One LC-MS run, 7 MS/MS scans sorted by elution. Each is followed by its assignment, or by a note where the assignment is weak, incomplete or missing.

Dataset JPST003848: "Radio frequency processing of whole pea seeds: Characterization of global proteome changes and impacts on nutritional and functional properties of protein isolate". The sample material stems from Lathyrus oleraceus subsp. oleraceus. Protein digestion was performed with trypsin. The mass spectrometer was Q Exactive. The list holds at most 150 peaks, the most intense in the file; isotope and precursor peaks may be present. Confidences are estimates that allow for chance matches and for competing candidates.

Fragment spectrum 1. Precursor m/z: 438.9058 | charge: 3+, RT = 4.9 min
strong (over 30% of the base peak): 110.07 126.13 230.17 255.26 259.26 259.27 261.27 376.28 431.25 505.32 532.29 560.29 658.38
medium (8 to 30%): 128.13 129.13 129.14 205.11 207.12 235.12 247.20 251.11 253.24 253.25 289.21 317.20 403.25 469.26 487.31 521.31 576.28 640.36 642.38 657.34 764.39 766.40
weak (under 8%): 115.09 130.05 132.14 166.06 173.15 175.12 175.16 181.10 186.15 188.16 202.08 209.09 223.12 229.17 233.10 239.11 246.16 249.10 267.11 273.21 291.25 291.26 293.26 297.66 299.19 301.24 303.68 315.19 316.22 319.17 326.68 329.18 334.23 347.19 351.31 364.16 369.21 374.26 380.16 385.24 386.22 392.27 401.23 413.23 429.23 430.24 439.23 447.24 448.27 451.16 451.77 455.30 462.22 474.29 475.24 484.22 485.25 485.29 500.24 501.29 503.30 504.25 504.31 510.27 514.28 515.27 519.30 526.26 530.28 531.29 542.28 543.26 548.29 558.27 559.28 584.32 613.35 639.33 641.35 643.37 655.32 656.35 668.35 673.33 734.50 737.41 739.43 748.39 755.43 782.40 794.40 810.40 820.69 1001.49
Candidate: (+229.16)-SNEPH(+15.99)EK(+229.16)
Est. probability: 70%
Not ruled out: none in contention
Peak identities:
- 110.07: imm(H)
- 126.13: reporter ion
- 128.13: reporter ion
- 129.13: reporter ion
- 129.14: reporter ion
- 223.12: int(PH(+15.99)-CO)
- 230.17: cleaved tag
- 251.11: int(PH(+15.99))
- 289.21: a1
- 317.20: b1
- 369.21: y4-H2O++
- 376.28: y1
- 380.16: int(EPH(+15.99))
- 403.25: a2
- 413.23: b2-H2O
- 431.25: b2
- 487.31: y2-H2O
- 505.32: y2
- 532.29: a3
- 542.28: b3-H2O
- 543.26: b3-NH3
- 560.29: b3
- 639.33: b4-H2O
- 640.36: y3-H2O
- 641.35: y3-NH3
- 657.34: b4
- 658.38: y3
- 737.41: y4-H2O
- 755.43: y4
- 782.40: a5
- 810.40: b5

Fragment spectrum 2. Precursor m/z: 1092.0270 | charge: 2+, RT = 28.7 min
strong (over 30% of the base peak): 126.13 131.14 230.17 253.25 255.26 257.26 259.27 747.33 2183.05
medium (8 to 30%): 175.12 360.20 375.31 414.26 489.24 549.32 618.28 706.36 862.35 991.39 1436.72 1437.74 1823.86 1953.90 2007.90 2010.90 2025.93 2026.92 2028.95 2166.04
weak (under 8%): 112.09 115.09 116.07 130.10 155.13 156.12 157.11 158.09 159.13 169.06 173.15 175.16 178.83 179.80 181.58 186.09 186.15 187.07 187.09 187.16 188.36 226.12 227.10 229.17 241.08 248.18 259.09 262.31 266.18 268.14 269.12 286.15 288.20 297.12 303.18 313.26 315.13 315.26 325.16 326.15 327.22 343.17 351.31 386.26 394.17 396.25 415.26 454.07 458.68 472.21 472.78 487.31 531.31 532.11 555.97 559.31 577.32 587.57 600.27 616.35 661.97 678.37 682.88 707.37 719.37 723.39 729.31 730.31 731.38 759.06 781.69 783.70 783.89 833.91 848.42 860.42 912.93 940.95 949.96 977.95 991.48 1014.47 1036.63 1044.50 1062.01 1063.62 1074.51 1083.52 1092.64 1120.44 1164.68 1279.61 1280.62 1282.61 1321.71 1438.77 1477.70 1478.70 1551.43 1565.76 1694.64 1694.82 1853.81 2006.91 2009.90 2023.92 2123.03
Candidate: (+229.16)-PSYEK(+229.16)EEDEEEGQR
Est. probability: 99%
Not ruled out: none in contention
Mass error: -1.7 ppm | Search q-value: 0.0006
Peak identities:
- 112.09: imm(R-NH3)
- 126.13: reporter ion
- 131.14: reporter ion
- 157.11: y1-H2O
- 158.09: y1-NH3
- 175.12: y1
- 230.17: cleaved tag
- 286.15: y2-NH3
- 297.12: int(EGQ-H2O)
- 303.18: y2
- 315.13: int(EGQ)
- 327.22: b1
- 343.17: y3-NH3
- 360.20: y3
- 386.26: a2
- 396.25: b2-H2O
- 414.26: b2
- 415.26: b2 13C
- 472.21: y4-NH3
- 489.24: y4
- 549.32: a3
- 559.31: b3-H2O
- 577.32: b3
- 600.27: y5-H2O
- 616.35: int(EK(+229.16)E)
- 618.28: y5
- 678.37: a4
- 706.36: b4
- 707.37: b4 13C
- 729.31: y6-H2O
- 730.31: y6-NH3
- 731.38: int(K(+229.16)EED)
- 747.33: y6
- 862.35: y7
- 940.95: b12++
- 991.39: y8
- 1063.62: b5
- 1083.52: prec-NH3++
- 1120.44: y9
- 1321.71: b7
- 1436.72: b8
- 1437.74: b8 13C
- 1477.70: y10
- 1478.70: y10 13C
- 1565.76: b9
- 1694.82: b10
- 1823.86: b11
- 2183.05: prec

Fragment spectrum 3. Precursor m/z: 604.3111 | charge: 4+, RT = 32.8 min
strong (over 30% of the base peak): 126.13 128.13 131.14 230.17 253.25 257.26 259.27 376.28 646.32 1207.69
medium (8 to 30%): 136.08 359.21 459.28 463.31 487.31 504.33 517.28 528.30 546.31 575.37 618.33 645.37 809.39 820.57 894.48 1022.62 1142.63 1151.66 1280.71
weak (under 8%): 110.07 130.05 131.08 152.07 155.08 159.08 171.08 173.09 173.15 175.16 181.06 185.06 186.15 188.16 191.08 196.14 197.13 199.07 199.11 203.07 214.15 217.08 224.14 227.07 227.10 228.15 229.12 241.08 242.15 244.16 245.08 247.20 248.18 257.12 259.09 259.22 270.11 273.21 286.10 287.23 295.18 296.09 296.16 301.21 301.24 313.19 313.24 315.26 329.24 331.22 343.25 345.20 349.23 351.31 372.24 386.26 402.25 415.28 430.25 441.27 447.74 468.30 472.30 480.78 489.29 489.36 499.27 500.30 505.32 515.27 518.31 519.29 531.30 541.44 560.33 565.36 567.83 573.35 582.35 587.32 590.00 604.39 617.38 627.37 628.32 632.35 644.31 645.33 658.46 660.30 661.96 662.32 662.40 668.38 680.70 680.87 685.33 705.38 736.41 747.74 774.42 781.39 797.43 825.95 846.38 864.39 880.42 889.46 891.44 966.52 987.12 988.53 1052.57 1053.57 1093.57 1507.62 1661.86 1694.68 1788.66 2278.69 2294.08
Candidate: (+229.16)-AASSVEDDEEESDK(+229.16)SK(+229.16) as its M+1 isotope
Est. probability: 99%
Not ruled out: none in contention
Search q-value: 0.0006
Peak identities:
- 126.13: reporter ion
- 128.13: reporter ion
- 131.14: reporter ion
- 230.17: cleaved tag
- 273.21: a1
- 301.21: b1
- 372.24: b2
- 376.28: y1
- 441.27: b3-H2O
- 459.28: b3
- 463.31: y2
- 468.30: y4++
- 518.31: a4
- 528.30: b4-H2O
- 546.31: b4
- 617.38: a5
- 627.37: b5-H2O
- 632.35: y7-NH3++
- 645.37: b5
- 705.38: y8++
- 774.42: b6
- 820.57: y3
- 1022.62: y5
- 1151.66: y6
- 1280.71: y7

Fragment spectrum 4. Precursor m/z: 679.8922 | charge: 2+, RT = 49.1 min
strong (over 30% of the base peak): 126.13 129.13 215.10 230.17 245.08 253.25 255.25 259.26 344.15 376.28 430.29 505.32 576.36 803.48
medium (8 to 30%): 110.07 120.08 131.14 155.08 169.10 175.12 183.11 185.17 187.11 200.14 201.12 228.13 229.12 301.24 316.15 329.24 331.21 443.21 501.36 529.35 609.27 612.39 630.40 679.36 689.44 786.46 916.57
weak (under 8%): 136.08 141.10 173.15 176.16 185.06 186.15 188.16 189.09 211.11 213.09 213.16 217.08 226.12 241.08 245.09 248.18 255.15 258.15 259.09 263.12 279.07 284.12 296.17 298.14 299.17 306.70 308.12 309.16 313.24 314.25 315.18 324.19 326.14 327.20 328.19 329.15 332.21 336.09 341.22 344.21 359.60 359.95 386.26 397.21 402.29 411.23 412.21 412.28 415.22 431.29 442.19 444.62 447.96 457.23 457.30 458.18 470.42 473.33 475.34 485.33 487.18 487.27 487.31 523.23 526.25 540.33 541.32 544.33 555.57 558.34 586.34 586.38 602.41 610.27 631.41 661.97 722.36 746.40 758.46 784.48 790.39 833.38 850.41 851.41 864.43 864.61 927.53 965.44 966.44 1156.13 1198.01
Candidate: VDEVINIAEK(+229.16)
Est. probability: 99%
Not ruled out: none in contention
Mass error: +3.1 ppm | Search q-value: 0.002
Peak identities:
- 126.13: reporter ion
- 129.13: reporter ion
- 131.14: reporter ion
- 187.11: a2
- 215.10: b2
- 230.17: cleaved tag
- 299.17: int(NIA)
- 316.15: a3
- 326.14: b3-H2O
- 327.20: int(VIN)
- 341.22: int(INI)
- 344.15: b3
- 376.28: y1
- 415.22: a4
- 443.21: b4
- 457.23: int(DEVI)
- 487.31: y2-H2O
- 505.32: y2
- 558.34: y3-H2O
- 576.36: y3
- 689.44: y4
- 786.46: y5-NH3
- 803.48: y5
- 916.57: y6

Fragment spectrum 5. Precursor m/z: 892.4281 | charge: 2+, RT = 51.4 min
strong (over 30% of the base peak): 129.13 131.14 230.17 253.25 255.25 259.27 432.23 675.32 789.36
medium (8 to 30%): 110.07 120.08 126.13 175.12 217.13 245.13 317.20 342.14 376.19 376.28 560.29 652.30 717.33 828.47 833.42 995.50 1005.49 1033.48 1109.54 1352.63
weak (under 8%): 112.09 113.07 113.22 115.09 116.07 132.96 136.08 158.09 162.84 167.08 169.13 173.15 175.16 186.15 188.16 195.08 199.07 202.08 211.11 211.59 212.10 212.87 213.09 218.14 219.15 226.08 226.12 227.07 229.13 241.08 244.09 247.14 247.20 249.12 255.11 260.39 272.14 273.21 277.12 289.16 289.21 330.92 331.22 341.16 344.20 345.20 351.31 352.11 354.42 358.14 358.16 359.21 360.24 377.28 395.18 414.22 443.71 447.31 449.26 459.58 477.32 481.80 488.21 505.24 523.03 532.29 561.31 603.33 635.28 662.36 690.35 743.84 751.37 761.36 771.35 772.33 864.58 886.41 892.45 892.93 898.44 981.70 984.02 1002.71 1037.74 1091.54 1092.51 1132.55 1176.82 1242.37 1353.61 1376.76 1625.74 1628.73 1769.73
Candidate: none found

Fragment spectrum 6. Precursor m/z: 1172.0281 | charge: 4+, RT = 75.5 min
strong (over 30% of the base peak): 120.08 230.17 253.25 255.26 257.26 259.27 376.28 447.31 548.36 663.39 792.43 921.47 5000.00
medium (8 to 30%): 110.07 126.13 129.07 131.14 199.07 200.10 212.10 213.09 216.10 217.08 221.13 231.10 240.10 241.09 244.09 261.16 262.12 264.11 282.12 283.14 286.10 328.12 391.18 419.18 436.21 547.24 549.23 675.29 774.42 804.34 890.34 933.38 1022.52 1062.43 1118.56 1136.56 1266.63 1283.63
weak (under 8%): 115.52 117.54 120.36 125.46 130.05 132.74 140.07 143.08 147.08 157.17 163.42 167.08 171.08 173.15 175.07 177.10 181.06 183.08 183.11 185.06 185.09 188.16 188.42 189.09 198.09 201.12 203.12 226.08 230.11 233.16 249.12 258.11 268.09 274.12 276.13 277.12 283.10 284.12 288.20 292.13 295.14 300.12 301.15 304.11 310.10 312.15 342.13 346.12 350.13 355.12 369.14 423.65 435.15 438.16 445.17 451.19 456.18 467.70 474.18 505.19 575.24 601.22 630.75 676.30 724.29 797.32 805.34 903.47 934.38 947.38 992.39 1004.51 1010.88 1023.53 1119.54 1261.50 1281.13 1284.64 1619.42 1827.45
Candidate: SGHHQQQEESEEQNEGNSVLSGFSSEFLAQTFNTEEDTAK(+229.16)
Est. probability: 90%
Not ruled out: none in contention
Mass error: -1.7 ppm | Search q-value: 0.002
Peak identities:
- 110.07: imm(H)
- 120.08: imm(F)
- 126.13: reporter ion
- 131.14: reporter ion
- 147.08: int(SS-CO)
- 175.07: int(SS)
- 183.11: int(LS-H2O)
- 198.09: int(NT-H2O)
- 200.10: int(AQ)
- 201.12: int(LS)
- 212.10: int(QT-H2O)
- 213.09: int(TE-H2O)
- 216.10: int(NT)
- 221.13: int(TF-CO)
- 226.08: int(NE-H2O)
- 230.11: int(QT)
- 230.17: cleaved tag
- 231.10: int(TE)
- 233.16: int(FL-CO)
- 240.10: int(QE-H2O)
- 244.09: int(NE)
- 249.12: int(TF)
- 258.11: int(QE)
- 261.16: int(FL)
- 262.12: int(FN)
- 264.11: b3-H2O
- 274.12: b5++
- 277.12: int(EF)
- 282.12: b3
- 283.14: int(NSV-H2O)
- 286.10: int(SSE-H2O)
- 292.13: int(SGF)
- 301.15: int(NSV)
- 304.11: int(SSE)
- 346.12: int(EES)
- 376.28: y1
- 391.18: a4
- 419.18: b4
- 447.31: y2
- 451.19: int(FSSE)
- 474.18: int(QEES)
- 547.24: b5
- 548.36: y3
- 630.75: b11-NH3++
- 663.39: y4
- 675.29: b6
- 676.30: b6 13C
- 774.42: y5-H2O
- 792.43: y5
- 903.47: y6-H2O
- 921.47: y6
- 1004.51: y7-H2O
- 1022.52: y7
- 1023.53: y7 13C
- 1118.56: y8-H2O
- 1119.54: y8-NH3
- 1136.56: y8
- 1283.63: y9
- 1284.64: y9 13C

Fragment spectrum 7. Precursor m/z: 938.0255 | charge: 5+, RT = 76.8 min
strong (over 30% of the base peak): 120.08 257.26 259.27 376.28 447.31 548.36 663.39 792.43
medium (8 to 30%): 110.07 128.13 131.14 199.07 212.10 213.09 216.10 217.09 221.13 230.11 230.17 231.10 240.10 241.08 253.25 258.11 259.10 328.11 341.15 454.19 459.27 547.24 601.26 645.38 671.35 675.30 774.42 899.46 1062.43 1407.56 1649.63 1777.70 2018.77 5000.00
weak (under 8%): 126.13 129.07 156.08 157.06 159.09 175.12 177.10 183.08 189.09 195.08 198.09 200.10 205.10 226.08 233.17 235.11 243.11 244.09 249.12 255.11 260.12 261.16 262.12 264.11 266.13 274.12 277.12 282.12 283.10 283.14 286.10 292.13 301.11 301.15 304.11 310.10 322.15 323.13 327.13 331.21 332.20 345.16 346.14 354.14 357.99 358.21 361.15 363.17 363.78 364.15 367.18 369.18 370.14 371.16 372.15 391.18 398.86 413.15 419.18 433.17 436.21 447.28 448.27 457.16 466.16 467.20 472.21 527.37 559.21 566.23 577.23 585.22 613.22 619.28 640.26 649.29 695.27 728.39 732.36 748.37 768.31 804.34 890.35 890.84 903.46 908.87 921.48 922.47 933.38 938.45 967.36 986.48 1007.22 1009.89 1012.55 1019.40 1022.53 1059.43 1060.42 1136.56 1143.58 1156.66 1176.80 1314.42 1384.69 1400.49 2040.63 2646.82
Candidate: SGHHQQEEESEEQNEGNSVLSGFSSEFLAQTFNTEEDTAK(+229.16)
Est. probability: 90%
Not ruled out: none in contention
Mass error: +3.4 ppm | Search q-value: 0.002
Peak identities:
- 110.07: imm(H)
- 120.08: imm(F)
- 126.13: reporter ion
- 128.13: reporter ion
- 131.14: reporter ion
- 177.10: int(GF-CO)
- 198.09: int(NT-H2O)
- 200.10: int(AQ)
- 205.10: int(GF)
- 212.10: int(QT-H2O)
- 216.10: int(NT)
- 221.13: int(TF-CO)
- 226.08: int(NE-H2O)
- 230.11: int(QT)
- 230.17: cleaved tag
- 233.17: int(FL-CO)
- 240.10: int(QE-H2O)
- 243.11: int(QN)
- 244.09: int(NE)
- 249.12: int(TF)
- 258.11: int(QE)
- 261.16: int(FL)
- 262.12: int(FN)
- 264.11: b3-H2O
- 266.13: int(HQ)
- 274.12: b5++
- 277.12: int(EF)
- 282.12: b3
- 283.10: int(NEG-H2O)
- 283.14: int(NSV-H2O)
- 286.10: int(SSE-H2O)
- 292.13: int(SGF)
- 301.11: int(NEG)
- 301.15: int(NSV)
- 304.11: int(SSE)
- 332.20: y4++
- 345.16: int(TFN-H2O)
- 346.14: int(SEF-H2O)
- 354.14: int(EQN-H2O)
- 363.17: int(TFN)
- 364.15: int(SEF)
- 372.15: int(EQN)
- 376.28: y1
- 391.18: a4
- 419.18: b4
- 447.31: y2
- 467.20: b8++
- 547.24: b5
- 548.36: y3
- 566.23: b10-H2O++
- 645.38: y4-H2O
- 663.39: y4
- 675.30: b6
- 695.27: b12-H2O++
- 768.31: b13++
- 774.42: y5-H2O
- 792.43: y5
- 804.34: b7
- 903.46: y6-H2O
- 921.48: y6
- 922.47: y6 13C
- 933.38: b8
- 1009.89: b18-H2O++
- 1022.53: y7
- 1059.43: b19-H2O++
- 1062.43: b9
- 1136.56: y8
- 1384.69: y10
- 1649.63: b14
- 2018.77: b18-H2O